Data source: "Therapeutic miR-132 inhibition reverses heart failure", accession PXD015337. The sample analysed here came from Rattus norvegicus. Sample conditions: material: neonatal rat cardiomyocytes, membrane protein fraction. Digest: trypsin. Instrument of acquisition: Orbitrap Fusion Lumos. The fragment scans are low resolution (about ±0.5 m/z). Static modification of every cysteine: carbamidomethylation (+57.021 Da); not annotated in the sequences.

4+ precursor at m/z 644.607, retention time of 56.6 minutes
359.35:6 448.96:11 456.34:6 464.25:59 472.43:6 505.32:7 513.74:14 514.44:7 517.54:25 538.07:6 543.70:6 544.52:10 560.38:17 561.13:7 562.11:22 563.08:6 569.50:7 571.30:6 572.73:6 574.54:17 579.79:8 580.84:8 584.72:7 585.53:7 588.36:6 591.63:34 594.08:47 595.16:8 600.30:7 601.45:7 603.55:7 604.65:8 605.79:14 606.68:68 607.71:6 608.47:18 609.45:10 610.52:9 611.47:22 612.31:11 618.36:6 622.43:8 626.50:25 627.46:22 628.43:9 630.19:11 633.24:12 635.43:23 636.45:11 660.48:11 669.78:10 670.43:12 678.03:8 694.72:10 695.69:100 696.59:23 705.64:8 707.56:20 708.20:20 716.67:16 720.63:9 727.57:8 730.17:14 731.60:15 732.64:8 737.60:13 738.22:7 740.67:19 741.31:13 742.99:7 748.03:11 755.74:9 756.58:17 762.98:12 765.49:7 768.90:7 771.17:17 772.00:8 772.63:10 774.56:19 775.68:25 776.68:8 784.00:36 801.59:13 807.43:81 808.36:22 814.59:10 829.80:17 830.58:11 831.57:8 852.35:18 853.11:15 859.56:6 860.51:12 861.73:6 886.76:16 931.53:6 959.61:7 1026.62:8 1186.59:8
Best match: GVAEVLRDGECPAVIIPSKPLAQR
Confidence in the match: 99%
Formula: C112H191N33O34S | Theoretical neutral mass: 2574.3952 Da | Share of listed intensity explained: 27% | Bonds covered: 8 of 23 | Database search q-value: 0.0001 | From protein: Choline transporter-like protein 2 (Slc44a2, B4F795) | Observed mass: 2574.399 Da | Order not shown by the fragments: G1-V2, A3-V5, R7-E10, P12-A13, I16-R24
Peak identities:
- b5, 456.34
- y13³⁺, 464.25
- b10²⁺, 513.74
- b6, 569.50
- b11²⁺, 594.08
- b13²⁺, 678.03
- y13²⁺, 695.69
- b14²⁺, 727.57
- y14²⁺, 775.68
- b15²⁺, 784.00
- y22³⁺, 807.43
- b10, 1026.62
- b11, 1186.59